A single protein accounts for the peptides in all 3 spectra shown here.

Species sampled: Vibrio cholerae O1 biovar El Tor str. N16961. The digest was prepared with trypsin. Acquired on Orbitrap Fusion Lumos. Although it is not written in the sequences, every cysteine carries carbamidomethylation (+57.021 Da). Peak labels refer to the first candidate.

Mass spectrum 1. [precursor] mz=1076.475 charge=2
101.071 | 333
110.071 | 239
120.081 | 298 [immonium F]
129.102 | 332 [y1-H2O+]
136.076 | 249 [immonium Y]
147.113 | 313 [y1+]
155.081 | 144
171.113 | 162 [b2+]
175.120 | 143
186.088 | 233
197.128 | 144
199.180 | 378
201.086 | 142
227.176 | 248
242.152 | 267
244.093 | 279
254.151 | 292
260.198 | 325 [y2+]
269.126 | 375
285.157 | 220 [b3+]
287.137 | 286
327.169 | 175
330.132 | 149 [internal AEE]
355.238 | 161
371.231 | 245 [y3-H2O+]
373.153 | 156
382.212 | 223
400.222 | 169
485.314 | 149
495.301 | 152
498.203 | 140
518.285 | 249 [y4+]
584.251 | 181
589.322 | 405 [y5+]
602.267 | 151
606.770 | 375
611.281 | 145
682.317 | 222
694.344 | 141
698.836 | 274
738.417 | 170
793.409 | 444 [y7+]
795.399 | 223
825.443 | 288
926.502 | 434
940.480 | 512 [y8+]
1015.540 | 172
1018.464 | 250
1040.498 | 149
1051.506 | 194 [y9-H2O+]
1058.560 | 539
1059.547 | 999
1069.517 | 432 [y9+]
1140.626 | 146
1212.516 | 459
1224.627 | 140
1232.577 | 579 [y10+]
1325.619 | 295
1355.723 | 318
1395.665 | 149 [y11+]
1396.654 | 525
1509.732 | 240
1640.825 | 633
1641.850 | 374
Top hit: LGNENDNYYEFGFAEELK
Assignment confidence: 99%

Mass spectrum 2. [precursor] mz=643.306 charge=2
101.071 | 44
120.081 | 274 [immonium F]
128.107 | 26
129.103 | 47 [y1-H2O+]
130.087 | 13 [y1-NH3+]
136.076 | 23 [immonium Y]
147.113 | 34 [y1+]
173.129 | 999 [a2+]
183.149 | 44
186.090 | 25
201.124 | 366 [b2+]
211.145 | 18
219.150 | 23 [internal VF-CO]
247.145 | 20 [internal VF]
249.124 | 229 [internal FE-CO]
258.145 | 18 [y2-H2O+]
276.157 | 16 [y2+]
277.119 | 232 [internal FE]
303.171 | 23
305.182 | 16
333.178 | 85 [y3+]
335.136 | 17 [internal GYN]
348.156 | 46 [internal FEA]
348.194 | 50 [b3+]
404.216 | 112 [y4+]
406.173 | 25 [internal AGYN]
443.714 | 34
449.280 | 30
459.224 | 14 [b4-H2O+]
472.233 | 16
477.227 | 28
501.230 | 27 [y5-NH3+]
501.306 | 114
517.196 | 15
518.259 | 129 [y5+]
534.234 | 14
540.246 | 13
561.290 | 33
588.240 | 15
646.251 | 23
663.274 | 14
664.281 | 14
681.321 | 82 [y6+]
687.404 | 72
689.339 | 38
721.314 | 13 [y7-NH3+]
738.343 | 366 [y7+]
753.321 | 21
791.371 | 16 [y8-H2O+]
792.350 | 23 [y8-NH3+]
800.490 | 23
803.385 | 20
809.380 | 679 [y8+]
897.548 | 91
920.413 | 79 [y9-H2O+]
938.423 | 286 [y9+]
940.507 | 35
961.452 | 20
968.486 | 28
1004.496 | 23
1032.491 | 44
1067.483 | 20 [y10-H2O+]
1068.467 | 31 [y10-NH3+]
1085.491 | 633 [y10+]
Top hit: TVFEAGYNAGEK
Assignment confidence: 99%
Probably mixed in: RGM[Oxidation]TVQNTGAPISVPVGTK (3+), giving y3+ = 305.182 | y5+ = 501.306 | y7+ = 687.404 | b6+ = 689.339 | y8+ = 800.490 | b7+ = 803.385 | y9+ = 897.548 | b9+ = 961.452 | b10+ = 1032.491

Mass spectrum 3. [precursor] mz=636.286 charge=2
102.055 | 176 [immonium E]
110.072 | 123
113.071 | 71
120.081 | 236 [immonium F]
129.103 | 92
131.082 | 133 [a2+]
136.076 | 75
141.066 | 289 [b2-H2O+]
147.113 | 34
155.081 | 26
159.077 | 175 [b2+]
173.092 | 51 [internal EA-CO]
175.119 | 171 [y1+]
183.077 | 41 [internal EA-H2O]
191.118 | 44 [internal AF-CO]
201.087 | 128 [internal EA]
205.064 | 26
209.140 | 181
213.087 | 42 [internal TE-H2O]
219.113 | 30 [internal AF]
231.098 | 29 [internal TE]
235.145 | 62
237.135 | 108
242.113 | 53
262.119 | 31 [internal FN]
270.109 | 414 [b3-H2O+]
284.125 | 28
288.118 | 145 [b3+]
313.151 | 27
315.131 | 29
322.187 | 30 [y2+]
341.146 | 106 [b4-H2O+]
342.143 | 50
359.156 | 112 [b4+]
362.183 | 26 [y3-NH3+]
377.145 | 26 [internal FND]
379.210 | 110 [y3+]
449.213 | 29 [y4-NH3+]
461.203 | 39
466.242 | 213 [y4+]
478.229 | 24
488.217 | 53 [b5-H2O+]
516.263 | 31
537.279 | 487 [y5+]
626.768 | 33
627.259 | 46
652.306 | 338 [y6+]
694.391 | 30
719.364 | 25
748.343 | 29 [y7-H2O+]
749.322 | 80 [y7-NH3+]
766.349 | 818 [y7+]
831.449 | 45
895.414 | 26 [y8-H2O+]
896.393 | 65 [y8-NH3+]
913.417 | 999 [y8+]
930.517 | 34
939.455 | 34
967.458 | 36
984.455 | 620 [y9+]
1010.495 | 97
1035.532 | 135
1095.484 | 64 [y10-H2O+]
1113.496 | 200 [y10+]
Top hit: GTEAFNDASGFR
Assignment confidence: 99%

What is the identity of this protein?
Maltoporin (lamB, Q56652).

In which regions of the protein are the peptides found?
LGNENDNYYEFGFAEELK (53-70), GTEAFNDASGFR (256-267), TVFEAGYNAGEK (334-345).

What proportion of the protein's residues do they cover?
The coverage comes to 42 of 412 residues, or 10%.